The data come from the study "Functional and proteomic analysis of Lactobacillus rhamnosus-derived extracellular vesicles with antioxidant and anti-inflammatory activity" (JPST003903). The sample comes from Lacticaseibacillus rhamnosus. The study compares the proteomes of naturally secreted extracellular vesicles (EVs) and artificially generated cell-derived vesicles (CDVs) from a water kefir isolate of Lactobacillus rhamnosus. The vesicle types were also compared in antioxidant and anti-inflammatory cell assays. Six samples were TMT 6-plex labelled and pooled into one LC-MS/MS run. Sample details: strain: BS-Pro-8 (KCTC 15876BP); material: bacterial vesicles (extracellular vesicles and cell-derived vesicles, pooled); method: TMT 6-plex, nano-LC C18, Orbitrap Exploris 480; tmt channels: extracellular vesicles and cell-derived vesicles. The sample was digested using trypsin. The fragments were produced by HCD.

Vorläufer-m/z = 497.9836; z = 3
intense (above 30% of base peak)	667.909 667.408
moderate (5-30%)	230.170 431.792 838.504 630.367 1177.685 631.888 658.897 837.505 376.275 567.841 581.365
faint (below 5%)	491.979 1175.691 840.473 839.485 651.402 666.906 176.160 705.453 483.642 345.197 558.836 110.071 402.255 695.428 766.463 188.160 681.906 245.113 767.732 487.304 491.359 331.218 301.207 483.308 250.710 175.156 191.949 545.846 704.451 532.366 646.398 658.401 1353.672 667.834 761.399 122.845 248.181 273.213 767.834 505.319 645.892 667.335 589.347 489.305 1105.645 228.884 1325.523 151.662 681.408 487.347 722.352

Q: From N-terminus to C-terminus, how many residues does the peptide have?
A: It has 7 residues.

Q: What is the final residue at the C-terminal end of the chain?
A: K, lysine.

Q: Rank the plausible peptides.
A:
- (+229.16)-TALDK(+229.16)EK(+229.16)	very high, 99%

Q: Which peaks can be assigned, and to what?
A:
230.170: whole tag
431.792: y(3)++
630.367: b(4)
376.275: y(1)
581.365: y(6)++
491.979: parent-H2O+++
558.836: b(6)++
402.255: b(2)
487.304: y(2)-H2O
331.218: b(1)
545.846: y(5)++
505.319: y(2)
489.305: y(4)++
487.347: a(3)